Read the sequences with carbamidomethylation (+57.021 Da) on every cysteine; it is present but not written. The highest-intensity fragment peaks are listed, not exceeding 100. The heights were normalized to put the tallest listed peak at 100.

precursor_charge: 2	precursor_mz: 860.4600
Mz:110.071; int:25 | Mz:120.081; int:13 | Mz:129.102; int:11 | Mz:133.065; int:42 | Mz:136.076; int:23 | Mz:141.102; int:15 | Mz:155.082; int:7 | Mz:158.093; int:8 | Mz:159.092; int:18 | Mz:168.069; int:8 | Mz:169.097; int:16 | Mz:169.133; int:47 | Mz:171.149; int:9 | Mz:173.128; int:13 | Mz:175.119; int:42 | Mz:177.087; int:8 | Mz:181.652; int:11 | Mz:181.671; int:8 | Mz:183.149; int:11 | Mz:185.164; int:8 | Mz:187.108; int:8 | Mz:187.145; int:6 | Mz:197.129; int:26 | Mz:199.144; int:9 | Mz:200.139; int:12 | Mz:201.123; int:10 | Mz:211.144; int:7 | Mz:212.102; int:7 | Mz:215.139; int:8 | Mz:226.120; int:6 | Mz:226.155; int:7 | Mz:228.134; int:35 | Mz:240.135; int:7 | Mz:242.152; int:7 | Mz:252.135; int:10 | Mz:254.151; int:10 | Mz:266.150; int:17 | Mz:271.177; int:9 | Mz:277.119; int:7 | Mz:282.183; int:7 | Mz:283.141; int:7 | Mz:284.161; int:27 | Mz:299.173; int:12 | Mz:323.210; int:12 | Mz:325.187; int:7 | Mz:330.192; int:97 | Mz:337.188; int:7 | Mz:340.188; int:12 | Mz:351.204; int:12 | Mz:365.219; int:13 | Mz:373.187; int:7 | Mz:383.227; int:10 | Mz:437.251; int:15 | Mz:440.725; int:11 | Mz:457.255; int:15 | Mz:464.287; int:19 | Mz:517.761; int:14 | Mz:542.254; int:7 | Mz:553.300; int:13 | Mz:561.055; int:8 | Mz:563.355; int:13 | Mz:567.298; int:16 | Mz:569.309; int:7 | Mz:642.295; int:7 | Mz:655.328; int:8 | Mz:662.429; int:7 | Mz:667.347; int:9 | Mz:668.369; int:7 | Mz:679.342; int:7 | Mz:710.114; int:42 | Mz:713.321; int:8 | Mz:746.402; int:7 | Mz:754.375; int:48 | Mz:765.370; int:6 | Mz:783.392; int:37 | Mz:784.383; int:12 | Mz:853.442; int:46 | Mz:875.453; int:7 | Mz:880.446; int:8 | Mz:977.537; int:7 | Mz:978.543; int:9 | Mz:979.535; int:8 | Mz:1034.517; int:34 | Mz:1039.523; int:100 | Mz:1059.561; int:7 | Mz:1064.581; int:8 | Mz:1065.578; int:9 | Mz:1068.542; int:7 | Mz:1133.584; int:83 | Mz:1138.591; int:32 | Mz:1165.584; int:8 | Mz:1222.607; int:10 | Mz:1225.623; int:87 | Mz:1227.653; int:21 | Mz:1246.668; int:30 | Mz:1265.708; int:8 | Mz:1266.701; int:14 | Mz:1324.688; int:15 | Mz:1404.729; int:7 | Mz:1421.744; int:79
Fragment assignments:
y1 +R: 175.119
y3 +YV: 437.251
y5 +TE: 667.347
y6 +S: 754.375
y7 +V: 853.442
y8 +W: 1039.523
y9 +V: 1138.591
y10 +S: 1225.623
y11 +V: 1324.688
y12 +P: 1421.744
b3 +GGI: 228.134
b4 +A: 299.173
y1-NH3: 158.093
y12-NH3: 1404.729
a3: 200.139
a4: 271.177
int(GIA): 242.152
int(PVS-H2O): 266.150
int(IAP): 282.183
int(PVS): 284.161
int(SVW): 373.187
int(PVSV): 383.227
int(PVSVW): 569.309
imm. Y: 136.076
imm. W: 159.092
Peptide: GGIAPVSVWVSTEYVR
Match confidence: 0.99
Modifications: none
Precursor error: +3.6 ppm
Intensity explained: 38%
Backbone bonds with an ion: 11 of 15
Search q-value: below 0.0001
Protein match: Branched-chain-amino-acid aminotransferase (ilvE, P9WQ75)
Position in protein: 179-194
Protein's organism: Mycobacterium tuberculosis
Neutral mass: 1718.905 Da
Order not shown by the fragments: G1-I3, T12-E13, Y14-V15

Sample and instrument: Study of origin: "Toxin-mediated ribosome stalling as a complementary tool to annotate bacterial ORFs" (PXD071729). organism=Mycobacterium tuberculosis H37Rv. Cultures induced with anhydrotetracycline 36 h, labelled with azidohomoalanine 12 h; newly synthesized proteins captured on alkyne click-chemistry resin, on-column trypsin digestion; label-free LC-MS/MS on Orbitrap Eclipse. The digestion used trypsin. Measured on Orbitrap Eclipse.